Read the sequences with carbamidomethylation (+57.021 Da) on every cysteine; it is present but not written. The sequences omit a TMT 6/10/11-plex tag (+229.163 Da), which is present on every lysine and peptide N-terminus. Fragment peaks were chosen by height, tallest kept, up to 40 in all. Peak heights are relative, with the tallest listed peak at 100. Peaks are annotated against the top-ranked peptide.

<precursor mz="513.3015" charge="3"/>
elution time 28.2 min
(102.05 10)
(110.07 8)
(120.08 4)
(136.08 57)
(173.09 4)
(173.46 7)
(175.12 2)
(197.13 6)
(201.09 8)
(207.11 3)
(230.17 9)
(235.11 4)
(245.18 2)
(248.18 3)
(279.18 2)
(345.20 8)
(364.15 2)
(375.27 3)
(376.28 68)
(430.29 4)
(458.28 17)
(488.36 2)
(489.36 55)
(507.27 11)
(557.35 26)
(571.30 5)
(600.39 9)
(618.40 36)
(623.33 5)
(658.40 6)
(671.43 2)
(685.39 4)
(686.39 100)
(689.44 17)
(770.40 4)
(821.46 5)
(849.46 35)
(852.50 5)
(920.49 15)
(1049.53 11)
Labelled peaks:
y1	376.28
y2	489.36
y2²⁺	245.18
y3	618.40
y4	689.44
y5	852.50
b1	345.20
b2	458.28
b3	557.35
b4	686.39
b5	849.46
b6	920.49
b7	1049.53
y3-H2O	600.39
y4-H2O	671.43
a2	430.29
a4	658.40
a5	821.46
internal AE-CO	173.09
internal AE	201.09
internal YA-CO	207.11
internal YA	235.11
internal EYA	364.15
imm(E)	102.05
imm(Y)	136.08
cleaved tag	230.17
Sequence: DIVEYAELK (prob. 99%)
Formula: C65[13C]8H118N12[15N]2O21; Share of listed intensity explained: 89%; Bonds covered: 8 of 8; Protein: Cytoplasmic FMR1-interacting protein 1 (CYFIP1, Q7L576); Residues: 982-990; Species: Homo sapiens; Observed mass: 1536.883 Da; Order taken from the database: none

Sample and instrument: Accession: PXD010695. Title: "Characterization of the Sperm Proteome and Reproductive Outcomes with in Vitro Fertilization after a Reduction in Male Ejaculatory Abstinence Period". This one is from Homo sapiens. Sample details: material: sperm from semen; clinical group: normal. For digestion, trypsin was used. The instrument was Orbitrap Fusion, and the fragmentation method was HCD.